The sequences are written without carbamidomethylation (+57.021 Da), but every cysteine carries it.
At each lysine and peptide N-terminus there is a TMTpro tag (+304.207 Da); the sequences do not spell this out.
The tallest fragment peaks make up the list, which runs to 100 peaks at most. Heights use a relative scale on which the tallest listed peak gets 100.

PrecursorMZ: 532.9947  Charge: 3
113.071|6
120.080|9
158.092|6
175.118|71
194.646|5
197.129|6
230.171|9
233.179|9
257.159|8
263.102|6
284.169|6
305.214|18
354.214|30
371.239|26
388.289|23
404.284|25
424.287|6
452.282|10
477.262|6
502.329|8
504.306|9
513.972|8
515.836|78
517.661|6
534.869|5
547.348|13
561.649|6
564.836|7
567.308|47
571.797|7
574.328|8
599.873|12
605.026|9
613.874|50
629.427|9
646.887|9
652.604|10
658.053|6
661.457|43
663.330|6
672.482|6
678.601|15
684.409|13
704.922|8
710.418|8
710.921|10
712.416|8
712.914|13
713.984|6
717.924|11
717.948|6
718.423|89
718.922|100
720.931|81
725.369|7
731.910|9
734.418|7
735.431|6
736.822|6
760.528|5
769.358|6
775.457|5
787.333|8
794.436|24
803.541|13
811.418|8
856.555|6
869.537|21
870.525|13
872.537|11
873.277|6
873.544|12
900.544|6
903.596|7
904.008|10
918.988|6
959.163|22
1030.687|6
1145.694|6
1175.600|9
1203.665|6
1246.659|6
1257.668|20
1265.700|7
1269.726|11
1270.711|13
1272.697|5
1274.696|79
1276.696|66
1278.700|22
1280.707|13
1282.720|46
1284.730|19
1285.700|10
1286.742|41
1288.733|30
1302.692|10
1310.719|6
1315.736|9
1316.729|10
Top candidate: FDLNKPVR
How sure: 0.98
Theoretical neutral mass: 1595.9645 Da
Error: -1.4 ppm
Share of listed intensity explained: 25%
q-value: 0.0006
Organism: Homo sapiens
Observed mass: 1595.962 Da
Order not fixed by the main ion series: L3-N4, P6-V7
Peak identities: 120.080 = immonium F, 158.092 = y1-NH3, 175.118 = y1, 257.159 = y2-NH3, 305.214 = whole tag, 354.214 = y3-NH3, 371.239 = y3, 424.287 = a1, 452.282 = b1, 515.836 = y6++, 564.836 = y7-NH3++, 567.308 = b2, 613.874 = b5++, 629.427 = KPV internal, 775.457 = DLNK internal, 794.436 = b4, 803.541 = y4, 1145.694 = y7

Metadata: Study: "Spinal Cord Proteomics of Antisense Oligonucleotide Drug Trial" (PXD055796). The analysed material came from Homo sapiens. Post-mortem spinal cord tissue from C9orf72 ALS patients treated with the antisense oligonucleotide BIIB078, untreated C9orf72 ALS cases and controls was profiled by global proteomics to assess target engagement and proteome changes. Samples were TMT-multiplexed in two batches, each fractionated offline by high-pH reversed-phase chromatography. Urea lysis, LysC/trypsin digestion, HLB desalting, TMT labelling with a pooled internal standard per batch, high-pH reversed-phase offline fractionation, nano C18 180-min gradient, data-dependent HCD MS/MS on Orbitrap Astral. The sample: run type: fraction series; material: spinal cord tissue; extract: high-pH reversed-phase peptide fraction; fraction: 24. Protein digestion was performed with trypsin. Setup: Orbitrap Astral, HCD.